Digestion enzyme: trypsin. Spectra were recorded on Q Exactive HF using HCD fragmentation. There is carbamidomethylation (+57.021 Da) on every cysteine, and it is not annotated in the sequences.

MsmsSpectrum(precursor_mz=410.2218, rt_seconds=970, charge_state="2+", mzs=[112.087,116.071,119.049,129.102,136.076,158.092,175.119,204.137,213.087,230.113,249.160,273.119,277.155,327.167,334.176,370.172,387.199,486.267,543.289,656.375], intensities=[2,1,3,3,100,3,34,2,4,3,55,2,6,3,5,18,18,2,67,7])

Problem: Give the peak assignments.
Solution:
175.119	y1+ +R
387.199	y3+ +PD
486.267	y4+ +V
543.289	y5+ +G
656.375	y6+ +I
277.155	b2+ +YI
334.176	b3+ +G
158.092	y1-NH3+
273.119	y2-NH3+
370.172	y3-NH3+
249.160	a2+
213.087	PD internal
112.087	immonium R-NH3
136.076	immonium Y

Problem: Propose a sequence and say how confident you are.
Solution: YIGVPDR
Reliability: high, 99%
Competing matches: -

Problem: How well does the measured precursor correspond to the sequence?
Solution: Error in ppm: +0.5 (calculated m/z 410.2216).